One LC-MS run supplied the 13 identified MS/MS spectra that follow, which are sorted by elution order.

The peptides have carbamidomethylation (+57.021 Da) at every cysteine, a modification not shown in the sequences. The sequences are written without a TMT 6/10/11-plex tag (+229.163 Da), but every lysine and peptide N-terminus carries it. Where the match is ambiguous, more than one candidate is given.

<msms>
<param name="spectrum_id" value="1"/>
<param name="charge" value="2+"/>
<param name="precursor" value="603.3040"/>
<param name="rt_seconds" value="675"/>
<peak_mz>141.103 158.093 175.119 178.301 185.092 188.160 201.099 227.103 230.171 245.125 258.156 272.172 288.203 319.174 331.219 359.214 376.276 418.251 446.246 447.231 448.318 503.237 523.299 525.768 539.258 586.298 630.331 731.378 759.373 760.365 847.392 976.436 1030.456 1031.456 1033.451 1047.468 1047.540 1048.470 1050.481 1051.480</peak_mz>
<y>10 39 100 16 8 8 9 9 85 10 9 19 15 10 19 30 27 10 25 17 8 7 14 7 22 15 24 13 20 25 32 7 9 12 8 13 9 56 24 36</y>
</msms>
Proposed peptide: ESPSEQGSR
P(correct): 0.99
Calculated mass: 1204.5887 Da | Precursor error: +3.9 ppm | Share of listed intensity explained: 56% | Bond coverage: 6 of 8 | Residues whose order the peaks leave open: P3-S4, G7-S8
Fragment annotation:
175.119 → y1
230.171 → intact tag
158.093 → y1-NH3
847.392 → y8
359.214 → b1
446.246 → b2
760.365 → y7
630.331 → b4
759.373 → b5
331.219 → a1
447.231 → y4
731.378 → a5
418.251 → a2
319.174 → y3
245.125 → y2-NH3
185.092 → internal SP

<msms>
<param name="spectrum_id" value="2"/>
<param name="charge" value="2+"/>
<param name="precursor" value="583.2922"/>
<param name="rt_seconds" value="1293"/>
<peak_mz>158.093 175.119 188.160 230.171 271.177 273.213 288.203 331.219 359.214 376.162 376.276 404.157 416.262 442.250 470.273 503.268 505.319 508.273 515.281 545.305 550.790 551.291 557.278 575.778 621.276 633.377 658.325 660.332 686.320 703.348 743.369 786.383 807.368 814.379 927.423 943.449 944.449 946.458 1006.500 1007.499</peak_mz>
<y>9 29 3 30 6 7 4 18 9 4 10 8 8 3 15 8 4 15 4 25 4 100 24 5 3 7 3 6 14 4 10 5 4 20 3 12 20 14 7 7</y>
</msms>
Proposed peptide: EM(ox)DEQIR
P(correct): 0.99
Calculated mass: 1164.5648 Da | Precursor error: +4.3 ppm | Share of listed intensity explained: 65% | Bond coverage: 6 of 6 | Residues whose order the peaks leave open: none
Fragment annotation:
551.291 → precursor-CH4SO++
230.171 → intact tag
175.119 → y1
545.305 → y4
557.278 → b3-CH4SO
814.379 → b5-CH4SO
331.219 → a1
686.320 → b4-CH4SO
743.369 → y6-CH4SO
359.214 → b1
158.093 → y1-NH3
416.262 → y3
271.177 → y2-NH3
660.332 → y5
288.203 → y2
807.368 → y6
621.276 → b3
442.250 → b2-CH4SO

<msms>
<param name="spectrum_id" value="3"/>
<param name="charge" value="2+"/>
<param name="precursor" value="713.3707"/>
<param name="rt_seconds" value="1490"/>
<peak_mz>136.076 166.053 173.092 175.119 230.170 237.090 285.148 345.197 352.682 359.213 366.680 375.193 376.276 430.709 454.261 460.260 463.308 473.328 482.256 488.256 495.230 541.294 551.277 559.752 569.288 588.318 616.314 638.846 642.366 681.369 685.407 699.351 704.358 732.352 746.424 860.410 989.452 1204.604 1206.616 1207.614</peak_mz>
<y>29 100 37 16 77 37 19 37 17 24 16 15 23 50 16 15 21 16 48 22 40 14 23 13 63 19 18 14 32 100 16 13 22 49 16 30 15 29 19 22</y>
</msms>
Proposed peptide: EEQM(ox)AESK
P(correct): 0.90
Calculated mass: 1424.7223 Da | Precursor error: +3.2 ppm | Share of listed intensity explained: 31% | Bond coverage: 5 of 7 | Residues whose order the peaks leave open: M4-E6
Fragment annotation:
681.369 → precursor-CH4SO++
230.170 → intact tag
359.213 → b1
376.276 → y1
488.256 → b2
704.358 → precursor-H2O++
463.308 → y2
588.318 → a3
616.314 → b3
746.424 → y5-CH4SO
460.260 → a2
699.351 → b4-CH4SO

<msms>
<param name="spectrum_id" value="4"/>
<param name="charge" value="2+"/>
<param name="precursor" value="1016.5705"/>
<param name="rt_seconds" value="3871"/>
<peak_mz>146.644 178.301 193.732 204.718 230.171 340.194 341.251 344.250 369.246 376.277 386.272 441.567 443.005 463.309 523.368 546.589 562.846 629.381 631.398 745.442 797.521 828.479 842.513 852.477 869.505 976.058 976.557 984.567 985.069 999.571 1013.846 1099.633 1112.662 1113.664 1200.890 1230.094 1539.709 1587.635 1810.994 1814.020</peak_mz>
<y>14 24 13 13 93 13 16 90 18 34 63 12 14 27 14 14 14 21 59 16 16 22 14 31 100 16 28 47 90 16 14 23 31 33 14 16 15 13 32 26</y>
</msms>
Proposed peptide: RPISADSAIM(ox)NPASK
P(correct): 0.90
Calculated mass: 2031.1189 Da | Precursor error: +3.7 ppm | Share of listed intensity explained: 51% | Bond coverage: 6 of 14 | Residues whose order the peaks leave open: P2-D6, S7-M10, P12-A13
Fragment annotation:
869.505 → b6
230.171 → intact tag
985.069 → precursor-CH4SO++ isotope
386.272 → b1
631.398 → y4
984.567 → precursor-CH4SO++
376.277 → y1
852.477 → b6-NH3
463.309 → y2
1099.633 → y9-CH4SO
828.479 → y6-CH4SO
745.442 → y5

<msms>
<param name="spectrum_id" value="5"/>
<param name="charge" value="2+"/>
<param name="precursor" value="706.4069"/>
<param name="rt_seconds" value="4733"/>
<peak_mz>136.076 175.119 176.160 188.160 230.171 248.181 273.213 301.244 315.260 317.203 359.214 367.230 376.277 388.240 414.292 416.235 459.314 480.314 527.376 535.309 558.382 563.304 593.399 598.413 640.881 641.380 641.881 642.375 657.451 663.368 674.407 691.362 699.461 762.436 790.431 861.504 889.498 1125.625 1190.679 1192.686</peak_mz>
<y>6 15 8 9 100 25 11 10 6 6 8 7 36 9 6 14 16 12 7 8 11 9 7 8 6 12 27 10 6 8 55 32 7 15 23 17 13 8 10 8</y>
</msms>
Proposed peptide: GEFQVVM(ox)K
P(correct): 0.99
Calculated mass: 1410.7947 Da | Precursor error: +3.2 ppm | Share of listed intensity explained: 62% | Bond coverage: 7 of 7 | Residues whose order the peaks leave open: none
Fragment annotation:
230.171 → intact tag
674.407 → precursor-CH4SO++
376.277 → y1
691.362 → b4
790.431 → b5
861.504 → a6
459.314 → y2-CH4SO
762.436 → a5
416.235 → b2
889.498 → b6
558.382 → y3-CH4SO
388.240 → a2
563.304 → b3
535.309 → a3
663.368 → a4
1125.625 → y7
657.451 → y4-CH4SO

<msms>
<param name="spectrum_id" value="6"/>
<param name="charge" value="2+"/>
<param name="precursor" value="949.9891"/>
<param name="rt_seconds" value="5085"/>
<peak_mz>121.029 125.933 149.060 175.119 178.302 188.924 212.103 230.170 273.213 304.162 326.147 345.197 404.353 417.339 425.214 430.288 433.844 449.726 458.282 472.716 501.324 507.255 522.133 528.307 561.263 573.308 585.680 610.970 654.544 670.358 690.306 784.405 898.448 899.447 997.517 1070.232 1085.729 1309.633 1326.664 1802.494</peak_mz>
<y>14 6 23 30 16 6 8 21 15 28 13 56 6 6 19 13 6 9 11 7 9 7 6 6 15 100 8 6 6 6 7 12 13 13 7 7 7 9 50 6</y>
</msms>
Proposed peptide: DLDPNNVVIEQEER
P(correct): 0.99
Calculated mass: 1897.9584 Da | Precursor error: +2.7 ppm | Share of listed intensity explained: 71% | Bond coverage: 11 of 13 | Residues whose order the peaks leave open: V8-I9, Q11-E12
Fragment annotation:
573.308 → b3
345.197 → b1
1326.664 → y11
175.119 → y1
304.162 → y2
230.170 → intact tag
425.214 → internal PNNV
561.263 → y4
899.447 → b6 isotope
326.147 → internal PNN
430.288 → a2
898.448 → b6
784.405 → b5
458.282 → b2
1309.633 → y11-NH3
212.103 → internal PN
997.517 → b7
690.306 → y5
670.358 → b4

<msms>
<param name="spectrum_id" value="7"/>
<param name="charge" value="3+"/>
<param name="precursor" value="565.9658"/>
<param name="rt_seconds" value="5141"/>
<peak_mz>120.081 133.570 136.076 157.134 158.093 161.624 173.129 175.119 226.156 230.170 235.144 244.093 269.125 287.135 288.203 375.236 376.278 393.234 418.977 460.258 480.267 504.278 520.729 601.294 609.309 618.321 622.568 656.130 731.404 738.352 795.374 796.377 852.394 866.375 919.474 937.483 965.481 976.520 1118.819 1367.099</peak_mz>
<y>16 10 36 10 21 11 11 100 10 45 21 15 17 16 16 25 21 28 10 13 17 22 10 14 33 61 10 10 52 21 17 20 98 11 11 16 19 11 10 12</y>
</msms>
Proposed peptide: YSEEGGLINESLR
P(correct): 0.99
Calculated mass: 1694.8678 Da | Precursor error: +4.6 ppm | Share of listed intensity explained: 71% | Bond coverage: 12 of 12 | Residues whose order the peaks leave open: none
Fragment annotation:
175.119 → y1
852.394 → b6
618.321 → y5
731.404 → y6
230.170 → intact tag
136.076 → imm. Y
609.309 → b3
393.234 → b1
375.236 → y3
504.278 → y4
158.093 → y1-NH3
738.352 → b4
965.481 → b7
480.267 → b2
795.374 → b5
937.483 → a7
288.203 → y2
244.093 → internal NE
601.294 → y5-NH3

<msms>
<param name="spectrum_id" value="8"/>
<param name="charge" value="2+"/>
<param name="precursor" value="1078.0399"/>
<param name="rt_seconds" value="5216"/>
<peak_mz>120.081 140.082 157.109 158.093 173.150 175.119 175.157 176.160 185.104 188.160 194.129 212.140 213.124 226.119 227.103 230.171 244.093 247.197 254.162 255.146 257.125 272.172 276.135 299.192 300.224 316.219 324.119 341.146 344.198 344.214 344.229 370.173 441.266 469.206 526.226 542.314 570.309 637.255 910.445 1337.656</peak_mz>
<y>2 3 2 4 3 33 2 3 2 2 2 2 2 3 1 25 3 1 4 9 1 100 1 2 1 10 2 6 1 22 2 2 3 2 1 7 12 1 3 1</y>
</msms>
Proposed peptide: NPEPQDQGELFQGVDPR
P(correct): 0.90
Calculated mass: 2154.0545 Da | Precursor error: +5.0 ppm | Share of listed intensity explained: 89% | Bond coverage: 7 of 16 | Residues whose order the peaks leave open: P4-D6, Q7-L10, F11-D15
Fragment annotation:
272.172 → y2
175.119 → y1
230.171 → intact tag
344.214 → b1
570.309 → b3
316.219 → a1
255.146 → y2-NH3
542.314 → a3
341.146 → internal PQD
254.162 → y2-H2O
158.093 → y1-NH3
226.119 → internal PQ
441.266 → b2
244.093 → internal QD
910.445 → b6
469.206 → internal PQDQ
120.081 → imm. F
370.173 → y3-NH3
157.109 → y1-H2O
1337.656 → b10
526.226 → internal PQDQG
276.135 → internal FQ
227.103 → internal PE

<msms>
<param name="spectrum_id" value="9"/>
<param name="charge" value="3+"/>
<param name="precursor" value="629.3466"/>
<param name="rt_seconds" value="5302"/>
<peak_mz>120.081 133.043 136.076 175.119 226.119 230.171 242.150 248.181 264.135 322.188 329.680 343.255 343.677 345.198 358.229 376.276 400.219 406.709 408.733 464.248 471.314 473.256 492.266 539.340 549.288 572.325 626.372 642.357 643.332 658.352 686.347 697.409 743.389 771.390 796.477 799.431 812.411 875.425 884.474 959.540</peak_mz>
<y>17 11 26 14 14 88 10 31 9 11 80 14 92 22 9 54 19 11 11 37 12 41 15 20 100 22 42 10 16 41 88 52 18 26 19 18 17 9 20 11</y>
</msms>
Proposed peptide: DFGHIQYVASYK
P(correct): 0.99
Calculated mass: 1885.0140 Da | Precursor error: +2.1 ppm | Share of listed intensity explained: 65% | Bond coverage: 11 of 11 | Residues whose order the peaks leave open: none
Fragment annotation:
549.288 → b3
343.677 → b4++
686.347 → b4
230.171 → intact tag
376.276 → y1
697.409 → y4
626.372 → y3
658.352 → a4
464.248 → b6++
136.076 → imm. Y
345.198 → b1
539.340 → y2
796.477 → y5
400.219 → b5++
799.431 → b5
120.081 → imm. F
492.266 → b2
959.540 → y6
242.150 → internal IQ

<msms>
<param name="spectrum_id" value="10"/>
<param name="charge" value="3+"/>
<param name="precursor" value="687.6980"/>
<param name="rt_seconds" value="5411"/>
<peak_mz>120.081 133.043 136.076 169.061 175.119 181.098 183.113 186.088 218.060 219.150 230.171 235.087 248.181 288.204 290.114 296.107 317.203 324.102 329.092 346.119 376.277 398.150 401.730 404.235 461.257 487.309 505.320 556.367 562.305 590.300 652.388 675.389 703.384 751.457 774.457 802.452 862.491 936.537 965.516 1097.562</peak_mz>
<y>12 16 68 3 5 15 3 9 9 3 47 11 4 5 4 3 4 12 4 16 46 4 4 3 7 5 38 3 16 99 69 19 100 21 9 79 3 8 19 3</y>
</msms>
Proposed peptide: SSGEIVYCGQVFEK
P(correct): 0.99
Calculated mass: 2060.0654 Da | Precursor error: +3.3 ppm | Share of listed intensity explained: 91% | Bond coverage: 12 of 13 | Residues whose order the peaks leave open: G9-Q10
Fragment annotation:
703.384 → b5
590.300 → b4
802.452 → b6
652.388 → y3
136.076 → imm. Y
230.171 → intact tag
376.277 → y1
505.320 → y2
751.457 → y4
675.389 → a5
965.516 → b7
133.043 → imm. C(cam)
346.119 → internal CGQ
562.305 → a4
324.102 → internal YC
120.081 → imm. F
186.088 → internal GQ
774.457 → a6
218.060 → internal CG
936.537 → y6
461.257 → b3
487.309 → y2-H2O
317.203 → b1
404.235 → b2
862.491 → y5-NH3
296.107 → internal YC-CO

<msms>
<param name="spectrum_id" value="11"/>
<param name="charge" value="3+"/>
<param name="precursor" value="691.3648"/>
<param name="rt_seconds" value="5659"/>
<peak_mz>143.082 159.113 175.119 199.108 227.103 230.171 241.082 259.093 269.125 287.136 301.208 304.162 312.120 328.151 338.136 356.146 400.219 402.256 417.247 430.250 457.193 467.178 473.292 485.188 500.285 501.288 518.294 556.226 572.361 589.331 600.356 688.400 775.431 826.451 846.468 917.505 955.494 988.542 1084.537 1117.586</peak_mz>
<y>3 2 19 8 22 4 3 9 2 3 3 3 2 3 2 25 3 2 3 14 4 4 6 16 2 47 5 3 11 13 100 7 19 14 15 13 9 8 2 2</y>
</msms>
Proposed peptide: AEAVPEEEAAASVATLER
P(correct): 0.99
Calculated mass: 2071.0636 Da | Precursor error: +4.3 ppm | Share of listed intensity explained: 96% | Bond coverage: 16 of 17 | Residues whose order the peaks leave open: P5-E6
Fragment annotation:
600.356 → b4
501.288 → b3
356.146 → internal PEE
227.103 → internal PE
775.431 → y7
175.119 → y1
485.188 → internal PEEE
846.468 → y8
430.250 → b2
826.451 → b6
917.505 → y9
589.331 → y5
572.361 → a4
955.494 → b7
259.093 → internal EE
199.108 → internal PE-CO
988.542 → y10
688.400 → y6
473.292 → a3
518.294 → y4
230.171 → intact tag
241.082 → internal EE-H2O
287.136 → y2-NH3
400.219 → y3-NH3
556.226 → internal PEEEA
304.162 → y2
417.247 → y3
143.082 → internal AA
301.208 → b1
500.285 → y4-H2O
1117.586 → y11
338.136 → internal PEE-H2O
1084.537 → b8
402.256 → a2

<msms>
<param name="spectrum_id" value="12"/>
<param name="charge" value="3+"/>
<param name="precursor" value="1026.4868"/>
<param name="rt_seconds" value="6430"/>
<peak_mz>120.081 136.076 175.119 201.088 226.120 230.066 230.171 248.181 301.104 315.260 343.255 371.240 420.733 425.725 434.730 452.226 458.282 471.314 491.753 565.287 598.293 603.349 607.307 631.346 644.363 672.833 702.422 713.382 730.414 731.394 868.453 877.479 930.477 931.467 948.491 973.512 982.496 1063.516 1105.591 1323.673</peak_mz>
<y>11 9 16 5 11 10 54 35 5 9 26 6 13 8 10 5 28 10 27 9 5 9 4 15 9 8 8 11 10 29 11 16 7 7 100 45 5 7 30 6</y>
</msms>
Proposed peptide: LDWSHNFTNM(ox)LGYTDPQFTELM(ox)R
P(correct): 0.90
Calculated mass: 3076.4262 Da | Precursor error: +4.0 ppm | Share of listed intensity explained: 51% | Bond coverage: 9 of 22 | Residues whose order the peaks leave open: T8-N9, M10-M22
Fragment annotation:
230.171 → intact tag
973.512 → y8-CH4SO
731.394 → b4
458.282 → b2
491.753 → b6++
343.255 → b1
175.119 → y1
713.382 → b4-H2O
120.081 → imm. F
868.453 → b5
434.730 → b5++
644.363 → b3
315.260 → a1
136.076 → imm. Y
565.287 → b7++
672.833 → b9++
425.725 → b5-H2O++
371.240 → y3-CH4SO
982.496 → b6
Probable co-eluting peptide: LQCVFLDPASAGIGYGR, 2+, precursor 1027.04. Ions: y4 452.226, b2 471.314, b3 631.346, b4 730.414, b5 877.479, y10 948.491, y11 1063.516, b7 1105.591, y13 1323.673

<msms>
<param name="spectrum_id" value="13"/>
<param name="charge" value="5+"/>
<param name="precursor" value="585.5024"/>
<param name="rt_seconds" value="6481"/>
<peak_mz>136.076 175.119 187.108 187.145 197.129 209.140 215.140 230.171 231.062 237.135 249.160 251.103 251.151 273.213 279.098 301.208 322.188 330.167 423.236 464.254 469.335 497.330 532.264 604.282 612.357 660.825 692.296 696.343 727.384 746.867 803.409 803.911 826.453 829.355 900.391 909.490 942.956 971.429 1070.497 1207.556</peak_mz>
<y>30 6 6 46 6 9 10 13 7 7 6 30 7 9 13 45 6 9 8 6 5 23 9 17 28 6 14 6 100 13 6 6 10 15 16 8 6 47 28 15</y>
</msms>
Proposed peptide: APVDDVTLDYLTALHVAAHCGHYR
P(correct): 0.99
Calculated mass: 2922.4650 Da | Precursor error: +3.6 ppm | Share of listed intensity explained: 96% | Bond coverage: 17 of 23 | Residues whose order the peaks leave open: P2-V3, T7-Y10, G21-Y23
Fragment annotation:
727.384 → b5
971.429 → y8
187.145 → internal TL-CO
301.208 → b1
136.076 → imm. Y
251.103 → internal DY-CO
612.357 → b4
1070.497 → y9
497.330 → b3
604.282 → y10++
900.391 → y7
829.355 → y6
1207.556 → y10
692.296 → y5
746.867 → y13++
279.098 → internal DY
230.171 → intact tag
826.453 → b6
215.140 → internal TL
330.167 → internal TLD
273.213 → a1
532.264 → y4
209.140 → internal HV-CO
423.236 → internal TALH
909.490 → b7-H2O
251.151 → internal LH
237.135 → internal HV
231.062 → internal DD
803.911 → y14++ isotope
322.188 → internal ALH
660.825 → y11++
197.129 → internal PV
175.119 → y1
696.343 → y12++
803.409 → y14++
469.335 → a3

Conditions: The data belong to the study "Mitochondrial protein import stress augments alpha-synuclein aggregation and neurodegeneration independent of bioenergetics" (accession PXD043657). Species sampled: Mus musculus. Digestion enzyme: trypsin. Spectra were acquired on Orbitrap Fusion Lumos.